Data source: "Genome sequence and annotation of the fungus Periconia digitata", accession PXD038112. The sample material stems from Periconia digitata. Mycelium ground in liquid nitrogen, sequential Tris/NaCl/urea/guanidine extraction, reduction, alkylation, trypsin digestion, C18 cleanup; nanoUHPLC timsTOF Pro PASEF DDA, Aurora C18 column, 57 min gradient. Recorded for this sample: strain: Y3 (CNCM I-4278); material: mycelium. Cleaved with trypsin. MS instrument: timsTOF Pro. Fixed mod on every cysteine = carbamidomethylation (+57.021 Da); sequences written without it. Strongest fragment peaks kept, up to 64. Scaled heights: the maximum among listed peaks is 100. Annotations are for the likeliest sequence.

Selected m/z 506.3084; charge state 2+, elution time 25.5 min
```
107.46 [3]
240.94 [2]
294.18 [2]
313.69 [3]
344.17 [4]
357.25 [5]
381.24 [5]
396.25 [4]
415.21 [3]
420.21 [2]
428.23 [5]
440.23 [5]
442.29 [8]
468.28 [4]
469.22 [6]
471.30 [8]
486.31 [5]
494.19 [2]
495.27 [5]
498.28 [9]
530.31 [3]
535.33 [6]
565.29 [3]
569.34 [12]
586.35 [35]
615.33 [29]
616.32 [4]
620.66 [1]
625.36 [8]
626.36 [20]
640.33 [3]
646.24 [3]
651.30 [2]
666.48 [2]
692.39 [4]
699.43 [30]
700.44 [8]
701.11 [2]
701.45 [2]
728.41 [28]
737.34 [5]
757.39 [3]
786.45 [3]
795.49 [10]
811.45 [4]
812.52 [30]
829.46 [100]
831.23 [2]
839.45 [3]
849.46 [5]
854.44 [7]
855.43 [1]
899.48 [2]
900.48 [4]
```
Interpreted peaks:
586.35,y5
699.43,y6 +I
812.52,y7 +L
569.34,y5-NH3
795.49,y7-NH3
Putative peptide: AQLIPTLQK (0.85)
Modified residues: none; Chemical formula: C46H82N12O13; Theoretical neutral mass: 1010.6124 Da; Error: -10.1 ppm; Cleavages seen: 3 of 8